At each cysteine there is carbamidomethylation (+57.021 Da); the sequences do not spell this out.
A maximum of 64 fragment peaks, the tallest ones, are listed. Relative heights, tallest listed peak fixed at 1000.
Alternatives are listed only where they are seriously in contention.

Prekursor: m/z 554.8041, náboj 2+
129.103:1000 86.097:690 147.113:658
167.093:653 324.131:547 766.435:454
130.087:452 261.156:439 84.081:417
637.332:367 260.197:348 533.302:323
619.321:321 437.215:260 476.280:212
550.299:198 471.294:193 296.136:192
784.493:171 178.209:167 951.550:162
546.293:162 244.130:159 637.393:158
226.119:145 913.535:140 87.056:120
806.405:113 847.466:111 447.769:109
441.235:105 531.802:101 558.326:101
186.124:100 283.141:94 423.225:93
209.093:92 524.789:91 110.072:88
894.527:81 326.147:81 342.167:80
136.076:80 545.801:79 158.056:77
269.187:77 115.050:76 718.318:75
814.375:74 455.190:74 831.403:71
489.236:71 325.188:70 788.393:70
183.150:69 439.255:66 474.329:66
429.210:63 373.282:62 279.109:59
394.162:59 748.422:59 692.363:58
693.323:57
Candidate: (+42.01)-N(+0.98)GKEYTIIK
ID confidence: possible, 45%
Alternatives: (+42.01)-NGKEYTIIK via the M+1 peak, possible, 45%
Ion assignments under the best match:
129.103  y(1)-H2O
86.097  imm. L/I
147.113  y(1)
766.435  y(6)
130.087  y(1)-NH3
84.081  imm. K-NH3
260.197  y(2)
476.280  y(8)++
951.550  y(8)
637.393  y(5)
447.769  y(7)++
894.527  y(7)
136.076  imm. Y
439.255  y(7)-NH3++
474.329  y(4)
373.282  y(3)
394.162  internal EYT
748.422  y(6)-H2O

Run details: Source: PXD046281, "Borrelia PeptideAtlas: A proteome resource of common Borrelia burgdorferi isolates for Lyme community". Taxonomy: Borreliella burgdorferi. Sample details: run type: fraction series; strain: B31-5A4; extract: total proteome, high pH reversed-phase fractionation; fraction: fraction 13.